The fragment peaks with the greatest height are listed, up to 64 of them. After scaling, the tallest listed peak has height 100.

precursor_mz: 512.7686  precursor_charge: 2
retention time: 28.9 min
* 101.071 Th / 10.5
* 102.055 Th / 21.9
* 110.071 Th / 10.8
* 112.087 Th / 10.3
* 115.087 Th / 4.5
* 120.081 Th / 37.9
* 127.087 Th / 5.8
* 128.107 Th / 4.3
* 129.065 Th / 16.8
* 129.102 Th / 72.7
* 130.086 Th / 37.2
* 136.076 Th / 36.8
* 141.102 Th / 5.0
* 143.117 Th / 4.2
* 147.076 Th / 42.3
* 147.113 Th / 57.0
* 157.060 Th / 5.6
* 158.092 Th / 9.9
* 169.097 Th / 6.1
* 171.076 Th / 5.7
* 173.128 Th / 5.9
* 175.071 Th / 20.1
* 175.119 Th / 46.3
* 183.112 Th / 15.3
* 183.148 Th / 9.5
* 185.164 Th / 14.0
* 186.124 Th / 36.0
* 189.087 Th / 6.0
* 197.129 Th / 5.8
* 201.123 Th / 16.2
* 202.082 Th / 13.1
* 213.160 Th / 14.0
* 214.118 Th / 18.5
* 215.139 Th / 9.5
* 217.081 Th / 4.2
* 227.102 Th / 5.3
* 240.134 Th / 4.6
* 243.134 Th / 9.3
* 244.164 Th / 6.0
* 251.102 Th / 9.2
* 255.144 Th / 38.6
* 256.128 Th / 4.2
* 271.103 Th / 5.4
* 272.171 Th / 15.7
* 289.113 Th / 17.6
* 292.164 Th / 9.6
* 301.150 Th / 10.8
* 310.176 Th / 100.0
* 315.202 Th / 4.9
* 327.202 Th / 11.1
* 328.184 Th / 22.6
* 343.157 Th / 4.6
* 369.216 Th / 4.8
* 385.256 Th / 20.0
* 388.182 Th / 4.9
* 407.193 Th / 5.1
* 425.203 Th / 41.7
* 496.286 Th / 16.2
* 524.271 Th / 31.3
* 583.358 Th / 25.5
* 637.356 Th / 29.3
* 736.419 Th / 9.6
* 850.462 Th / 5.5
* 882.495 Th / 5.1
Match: SSNVLVDYK
Estimated confidence: 99%
Elemental formula: C45H73N11O16 | Monoisotopic mass: 1023.5237 Da | Precursor mass error: -1.0 ppm | Share of listed intensity explained: 60% | Precursor neutral mass: 1023.523 Da | Order taken from the database: none
Labelled peaks: 147.113 y1; 310.176 y2; 425.203 y3; 524.271 y4; 637.356 y5; 736.419 y6; 850.462 y7; 175.071 b2; 289.113 b3; 388.182 b4; 129.102 y1-H2O; 130.086 y1-NH3; 292.164 y2-H2O; 407.193 y3-H2O; 157.060 b2-H2O; 271.103 b3-H2O; 147.076 a2; 185.164 int VL-CO; 186.124 int NV-CO; 202.082 int SN; 213.160 int VL; 214.118 int NV; 301.150 int SNV; 327.202 int NVL; 328.184 int LVD; 136.076 Y immonium

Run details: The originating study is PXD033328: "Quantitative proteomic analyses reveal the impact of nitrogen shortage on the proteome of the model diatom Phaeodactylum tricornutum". Species sampled: Phaeodactylum tricornutum. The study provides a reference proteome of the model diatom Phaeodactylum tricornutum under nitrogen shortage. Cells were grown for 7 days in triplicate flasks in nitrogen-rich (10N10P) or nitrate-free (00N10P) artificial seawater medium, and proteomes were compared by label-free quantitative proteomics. Experimental condition: strain: Pt1 CCMP2561; material: cells; time: 7 days. The protein sample was treated with trypsin for digestion. Spectra from Q Exactive HF, fragmentation method HCD.